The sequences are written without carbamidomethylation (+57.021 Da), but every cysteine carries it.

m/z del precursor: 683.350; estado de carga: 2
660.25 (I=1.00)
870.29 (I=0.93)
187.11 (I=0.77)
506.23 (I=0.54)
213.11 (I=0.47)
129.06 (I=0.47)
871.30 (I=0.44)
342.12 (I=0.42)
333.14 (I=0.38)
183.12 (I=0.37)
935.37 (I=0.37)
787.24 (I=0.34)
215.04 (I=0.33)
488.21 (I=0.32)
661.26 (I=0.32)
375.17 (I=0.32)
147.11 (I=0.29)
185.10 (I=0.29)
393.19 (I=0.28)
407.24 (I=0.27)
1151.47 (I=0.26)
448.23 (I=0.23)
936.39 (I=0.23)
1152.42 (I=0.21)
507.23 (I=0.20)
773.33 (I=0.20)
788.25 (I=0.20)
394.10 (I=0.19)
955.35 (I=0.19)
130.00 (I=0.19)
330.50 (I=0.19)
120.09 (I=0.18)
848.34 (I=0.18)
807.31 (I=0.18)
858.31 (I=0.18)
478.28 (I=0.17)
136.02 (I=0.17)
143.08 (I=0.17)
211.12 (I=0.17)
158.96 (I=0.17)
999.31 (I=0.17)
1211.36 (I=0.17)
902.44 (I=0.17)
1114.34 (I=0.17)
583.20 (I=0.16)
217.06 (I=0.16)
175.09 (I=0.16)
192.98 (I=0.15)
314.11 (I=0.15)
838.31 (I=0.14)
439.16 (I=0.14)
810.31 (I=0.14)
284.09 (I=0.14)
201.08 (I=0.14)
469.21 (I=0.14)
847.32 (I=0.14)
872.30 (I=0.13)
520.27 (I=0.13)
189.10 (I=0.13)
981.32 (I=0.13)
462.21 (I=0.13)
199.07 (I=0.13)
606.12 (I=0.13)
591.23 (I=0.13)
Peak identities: a2 (187.11), y1-H2O (129.06), y8 (935.37), b2 (215.04), y1 (147.11), y3 (407.24), y10 (1151.47), y8 isotope (936.39), y10 isotope (1152.42), immonium F (120.09), y7 (848.34), b3-H2O (284.09), y4 (520.27), y5 (591.23)
Call: DVSESEQAIFIK
Probability: 90%
Modifications: none; Molecular formula: C60H96N14O22; Calculated mass: 1364.6824 Da; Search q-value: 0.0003; Source protein: Serine protease K12H4.7 (A0A913XFG2); Species: Exaiptasia diaphana; Measured neutral mass: 1364.685 Da; Order taken from the database: D1-V2, S3-E4, E6-Q7, F10-I11

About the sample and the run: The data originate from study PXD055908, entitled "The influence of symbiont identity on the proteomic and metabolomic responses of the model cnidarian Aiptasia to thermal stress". organism=Exaiptasia diaphana. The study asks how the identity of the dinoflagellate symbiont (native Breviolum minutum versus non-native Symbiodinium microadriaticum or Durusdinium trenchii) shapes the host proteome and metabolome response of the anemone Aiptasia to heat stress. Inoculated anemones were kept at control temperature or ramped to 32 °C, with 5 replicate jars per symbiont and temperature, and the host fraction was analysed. The sample: material: host tissue fraction (symbionts removed). Digestion: trypsin. For these measurements the instrument was Orbitrap Fusion Lumos and fragmentation was done by HCD. Fragment tolerance: 0.5 m/z.